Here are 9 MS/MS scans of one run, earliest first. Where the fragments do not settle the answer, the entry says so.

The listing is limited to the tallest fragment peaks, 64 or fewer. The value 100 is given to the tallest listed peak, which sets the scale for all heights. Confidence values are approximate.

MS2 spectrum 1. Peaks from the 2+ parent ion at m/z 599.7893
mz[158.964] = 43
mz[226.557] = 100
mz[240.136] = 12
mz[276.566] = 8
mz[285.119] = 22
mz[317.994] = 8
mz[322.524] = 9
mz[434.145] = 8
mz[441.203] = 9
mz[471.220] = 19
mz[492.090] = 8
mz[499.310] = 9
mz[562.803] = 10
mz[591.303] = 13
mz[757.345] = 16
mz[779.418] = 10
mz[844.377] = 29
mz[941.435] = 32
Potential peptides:
#1 ASVPSGASTGVHE (fairly high, 90%)
Peaks accounted for: b3-H2O = 240.14 | y2 = 285.12 | y4 = 441.20 | y10^2 = 471.22 | y8 = 757.35 | y9 = 844.38 | y10 = 941.44

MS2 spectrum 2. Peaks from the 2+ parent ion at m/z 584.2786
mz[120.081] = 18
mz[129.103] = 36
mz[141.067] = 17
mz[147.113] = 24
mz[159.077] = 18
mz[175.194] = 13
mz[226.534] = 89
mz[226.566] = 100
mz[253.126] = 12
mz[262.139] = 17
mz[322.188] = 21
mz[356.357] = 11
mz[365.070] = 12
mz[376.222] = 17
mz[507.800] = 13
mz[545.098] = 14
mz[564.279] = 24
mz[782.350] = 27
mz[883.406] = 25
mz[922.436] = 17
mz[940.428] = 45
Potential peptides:
#1 GGLGTSMGMTGAK (high, 99%)
Peaks accounted for: y1-H2O = 129.10 | y1 = 147.11 | y4 = 376.22 | y6 = 564.28 | y8 = 782.35 | y9 = 883.41 | y10 = 940.43

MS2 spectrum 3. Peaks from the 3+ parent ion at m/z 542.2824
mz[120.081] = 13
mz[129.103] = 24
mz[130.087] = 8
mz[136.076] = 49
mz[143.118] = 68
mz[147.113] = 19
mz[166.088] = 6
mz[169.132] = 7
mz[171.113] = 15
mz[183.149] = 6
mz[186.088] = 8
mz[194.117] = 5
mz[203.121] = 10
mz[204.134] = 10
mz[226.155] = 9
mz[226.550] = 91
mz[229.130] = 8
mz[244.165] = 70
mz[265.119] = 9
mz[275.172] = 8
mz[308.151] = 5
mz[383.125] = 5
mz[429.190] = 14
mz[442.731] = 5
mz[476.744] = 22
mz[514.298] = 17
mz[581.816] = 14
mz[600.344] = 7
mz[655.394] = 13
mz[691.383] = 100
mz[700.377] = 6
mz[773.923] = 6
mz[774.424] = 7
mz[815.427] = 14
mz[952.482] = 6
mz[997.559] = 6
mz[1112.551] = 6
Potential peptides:
#1 GLYEPIHGSAPDIAGK (high, 99%)
Peaks accounted for: y1-H2O = 129.10 | y1-NH3 = 130.09 | imm Y = 136.08 | a2 = 143.12 | y1 = 147.11 | b2 = 171.11 | y2 = 204.13 | y3 = 275.17 | y10^2 = 476.74 | y12^2 = 581.82 | y9 = 815.43 | y10 = 952.48

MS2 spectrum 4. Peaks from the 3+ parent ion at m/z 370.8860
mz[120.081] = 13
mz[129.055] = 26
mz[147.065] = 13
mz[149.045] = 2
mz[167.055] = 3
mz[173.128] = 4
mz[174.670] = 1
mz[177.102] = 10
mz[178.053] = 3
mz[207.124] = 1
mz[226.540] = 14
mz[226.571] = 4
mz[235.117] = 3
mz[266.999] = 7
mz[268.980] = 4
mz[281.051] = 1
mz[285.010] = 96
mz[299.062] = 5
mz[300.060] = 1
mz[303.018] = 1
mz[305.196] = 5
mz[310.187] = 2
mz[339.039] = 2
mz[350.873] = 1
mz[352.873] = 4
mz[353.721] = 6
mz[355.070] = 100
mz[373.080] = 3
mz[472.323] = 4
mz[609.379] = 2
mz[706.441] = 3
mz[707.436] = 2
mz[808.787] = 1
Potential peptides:
#1 GFSLPHAILR (low, 50%)
Peaks accounted for: imm F = 120.08 | a2 = 177.10 | y5^2 = 305.20 | y6^2 = 353.72 | y4 = 472.32 | y5 = 609.38 | y6 = 706.44

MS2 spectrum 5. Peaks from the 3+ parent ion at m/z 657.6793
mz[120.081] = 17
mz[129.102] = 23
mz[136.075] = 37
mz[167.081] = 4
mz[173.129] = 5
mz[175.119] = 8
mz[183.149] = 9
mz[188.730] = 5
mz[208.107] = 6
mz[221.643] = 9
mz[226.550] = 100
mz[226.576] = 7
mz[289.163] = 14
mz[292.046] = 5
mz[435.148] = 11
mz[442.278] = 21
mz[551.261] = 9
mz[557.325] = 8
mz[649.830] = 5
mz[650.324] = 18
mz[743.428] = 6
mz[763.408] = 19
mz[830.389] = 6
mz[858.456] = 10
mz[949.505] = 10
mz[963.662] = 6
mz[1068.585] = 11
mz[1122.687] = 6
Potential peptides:
#1 QPMM(ox)TGIKPIDAMVPIGR (low, 45%)
#2 QPM(ox)MTGIKPIDAMVPIGR (low, 40%)
Peaks accounted for for the first candidate: y1 = 175.12 | b2-H2O = 208.11 | y4^2 = 221.64 | y4 = 442.28 | b12^2 = 650.32 | y7 = 743.43 | y8 = 858.46 | y10 = 1068.59

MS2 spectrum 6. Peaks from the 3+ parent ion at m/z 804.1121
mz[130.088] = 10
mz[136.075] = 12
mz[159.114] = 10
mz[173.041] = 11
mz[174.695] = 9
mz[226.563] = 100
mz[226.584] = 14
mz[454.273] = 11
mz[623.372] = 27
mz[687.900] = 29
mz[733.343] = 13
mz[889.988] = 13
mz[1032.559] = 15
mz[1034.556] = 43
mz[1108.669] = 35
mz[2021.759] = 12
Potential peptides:
#1 LLREELQLLHEPGSYVGEVVK picked at isotope +2 (fairly high, 90%)
Peaks accounted for: y1-NH3 = 130.09 | imm Y = 136.08 | b10^2 = 623.37 | b11^2 = 687.90 | b15^2 = 889.99 | b18^2 = 1032.56 | y10 = 1034.56 | b9 = 1108.67

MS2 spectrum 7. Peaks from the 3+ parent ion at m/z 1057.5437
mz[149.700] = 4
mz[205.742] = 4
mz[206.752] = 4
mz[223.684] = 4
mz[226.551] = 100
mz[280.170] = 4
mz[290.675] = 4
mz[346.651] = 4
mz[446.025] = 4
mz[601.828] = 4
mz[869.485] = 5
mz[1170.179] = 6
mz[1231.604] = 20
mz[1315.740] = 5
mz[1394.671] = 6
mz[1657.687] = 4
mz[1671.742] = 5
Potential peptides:
#1 QVLPHM(ox)AALGAPLPSIYYPDFIAANQEAR picked at isotope +1 (low, 55%)
Peaks accounted for: b12^2 = 601.83 | y11 = 1231.60 | b13 = 1315.74 | y12 = 1394.67

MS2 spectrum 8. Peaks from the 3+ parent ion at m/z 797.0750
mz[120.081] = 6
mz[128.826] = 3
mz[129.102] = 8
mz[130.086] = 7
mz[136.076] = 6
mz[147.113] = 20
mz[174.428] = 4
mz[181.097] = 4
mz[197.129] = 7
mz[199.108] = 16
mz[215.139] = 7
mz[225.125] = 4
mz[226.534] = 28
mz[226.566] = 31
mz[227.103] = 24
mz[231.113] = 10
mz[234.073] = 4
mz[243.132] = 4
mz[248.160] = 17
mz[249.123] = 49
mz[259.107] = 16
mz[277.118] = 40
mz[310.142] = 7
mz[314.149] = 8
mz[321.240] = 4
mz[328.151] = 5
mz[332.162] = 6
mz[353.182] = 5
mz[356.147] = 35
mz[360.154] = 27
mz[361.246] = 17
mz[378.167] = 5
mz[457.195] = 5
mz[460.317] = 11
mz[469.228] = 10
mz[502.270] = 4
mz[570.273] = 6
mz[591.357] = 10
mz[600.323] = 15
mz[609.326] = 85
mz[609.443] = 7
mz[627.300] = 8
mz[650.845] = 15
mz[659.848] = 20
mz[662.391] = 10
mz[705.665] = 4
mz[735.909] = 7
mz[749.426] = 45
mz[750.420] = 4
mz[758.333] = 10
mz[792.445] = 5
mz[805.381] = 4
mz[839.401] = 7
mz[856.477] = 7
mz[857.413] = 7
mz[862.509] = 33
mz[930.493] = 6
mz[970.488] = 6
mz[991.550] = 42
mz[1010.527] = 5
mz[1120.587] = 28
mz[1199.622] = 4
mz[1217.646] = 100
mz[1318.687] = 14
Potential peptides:
#1 YRSETREFTPEEISAMVLTK picked at isotope +2 (high, 99%)
Peaks accounted for: imm F = 120.08 | y1-H2O = 129.10 | y1-NH3 = 130.09 | imm Y = 136.08 | y1 = 147.11 | internal TP-H2O = 181.10 | internal LT-H2O = 197.13 | internal TP = 199.11 | internal LT = 215.14 | internal PE = 227.10 | internal FT-H2O = 231.11 | y2 = 248.16 | internal FT = 249.12 | internal EF-H2O = 259.11 | internal EF = 277.12 | b5-H2O^2 = 310.14 | internal TPE = 328.15 | internal PEE = 356.15 | internal EFT-H2O = 360.15 | y3 = 361.25 | internal EFT = 378.17 | internal TPEE = 457.20 | y4 = 460.32 | internal PEEI = 469.23 | y5 = 591.36 | y11-H2O^2 = 600.32 | y11^2 = 609.33 | internal PEEISA = 627.30 | y12-H2O^2 = 650.85 | y12^2 = 659.85 | y6 = 662.39 | y7 = 749.43 | y8 = 862.51 | y9 = 991.55 | y10 = 1120.59 | y11-H2O = 1199.62 | y11 = 1217.65 | y12 = 1318.69

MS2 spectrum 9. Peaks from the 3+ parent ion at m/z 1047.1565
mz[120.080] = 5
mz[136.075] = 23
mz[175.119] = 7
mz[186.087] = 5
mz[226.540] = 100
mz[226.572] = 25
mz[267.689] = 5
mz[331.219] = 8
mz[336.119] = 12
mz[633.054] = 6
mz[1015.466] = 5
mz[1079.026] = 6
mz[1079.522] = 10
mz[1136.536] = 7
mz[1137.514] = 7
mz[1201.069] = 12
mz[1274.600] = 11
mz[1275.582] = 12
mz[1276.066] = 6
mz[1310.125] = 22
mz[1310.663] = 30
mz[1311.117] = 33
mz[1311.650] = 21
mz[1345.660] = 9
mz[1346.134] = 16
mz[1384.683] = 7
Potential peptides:
#1 DGYIAAFEDAGGVVLANAC(cam)GPC(cam)IGQWDRR picked at isotope +1 (fairly high, 90%)
Peaks accounted for: imm F = 120.08 | imm Y = 136.08 | y1 = 175.12 | internal AGG = 186.09 | y2 = 331.22 | b3 = 336.12 | y20^2 = 1079.03 | y20^2+i = 1079.52 | y21^2 = 1136.54 | y22^2 = 1201.07 | y23^2 = 1274.60 | y24^2 = 1310.13

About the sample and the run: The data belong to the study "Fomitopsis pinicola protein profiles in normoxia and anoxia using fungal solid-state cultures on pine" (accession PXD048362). In terms of species, the sample is from Fomitopsis pinicola. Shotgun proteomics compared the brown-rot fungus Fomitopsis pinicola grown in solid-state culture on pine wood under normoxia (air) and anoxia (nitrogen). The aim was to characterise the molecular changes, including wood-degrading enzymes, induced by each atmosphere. Digestion of the proteins employed trypsin. Spectrometer: Orbitrap Exploris 480.